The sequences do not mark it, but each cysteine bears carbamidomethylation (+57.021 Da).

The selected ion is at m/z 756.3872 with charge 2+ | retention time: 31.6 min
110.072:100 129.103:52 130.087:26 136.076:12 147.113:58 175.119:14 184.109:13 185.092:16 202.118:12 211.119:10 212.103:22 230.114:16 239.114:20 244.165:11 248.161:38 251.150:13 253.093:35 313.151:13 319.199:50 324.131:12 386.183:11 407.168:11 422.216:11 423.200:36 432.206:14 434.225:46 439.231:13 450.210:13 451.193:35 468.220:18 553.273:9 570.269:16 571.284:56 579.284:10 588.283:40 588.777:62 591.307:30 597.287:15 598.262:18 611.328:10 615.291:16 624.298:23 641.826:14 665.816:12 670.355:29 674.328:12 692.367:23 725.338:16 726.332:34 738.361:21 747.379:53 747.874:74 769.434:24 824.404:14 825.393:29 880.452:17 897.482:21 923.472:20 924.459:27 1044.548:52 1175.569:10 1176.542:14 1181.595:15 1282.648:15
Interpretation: QTTHFQVVHDATK 0.99
Chemical formula: C66H102N20O21 | Monoisotopic mass: 1510.7528 Da | Matched intensity: 88% | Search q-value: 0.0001 | Protein: Chromo domain-containing protein (cec-5, Q19973) | Species: Caenorhabditis elegans | Neutral mass: 1510.760 Da | Stretches of unproven order: none
Annotated peaks:
* 147.11 = y1
* 248.16 = y2
* 319.20 = y3
* 434.23 = y4
* 571.28 = y5
* 670.36 = y6
* 769.43 = y7
* 897.48 = y8
* 1044.55 = y9
* 1181.60 = y10
* 591.31 = y10++
* 1282.65 = y11
* 641.83 = y11++
* 692.37 = y12++
* 230.11 = b2
* 468.22 = b4
* 615.29 = b5
* 597.29 = b10++
* 129.10 = y1-H2O
* 130.09 = y1-NH3
* 553.27 = y5-H2O
* 880.45 = y8-NH3
* 212.10 = b2-H2O
* 313.15 = b3-H2O
* 450.21 = b4-H2O
* 451.19 = b4-NH3
* 598.26 = b5-NH3
* 725.34 = b6-H2O
* 726.33 = b6-NH3
* 824.40 = b7-H2O
* 825.39 = b7-NH3
* 923.47 = b8-H2O
* 924.46 = b8-NH3
* 1175.57 = b10-H2O
* 1176.54 = b10-NH3
* 588.28 = b10-H2O++
* 588.78 = b10-NH3++
* 624.30 = b11-NH3++
* 674.33 = b12-H2O++
* 202.12 = a2
* 747.38 = p-H2O++
* 747.87 = p-NH3++
* 211.12 = internal-TH-CO
* 239.11 = internal-TH
* 253.09 = internal-HD
* 324.13 = internal-HDA
* 386.18 = internal-THF
* 423.20 = internal-VHDA
* 110.07 = immonium H

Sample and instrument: The study's record names Caenorhabditis elegans and Homo sapiens. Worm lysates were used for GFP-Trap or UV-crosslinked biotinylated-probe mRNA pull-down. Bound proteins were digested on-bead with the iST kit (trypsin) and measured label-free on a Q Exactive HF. The enzyme used for digestion was trypsin. Setup: Q Exactive HF, HCD.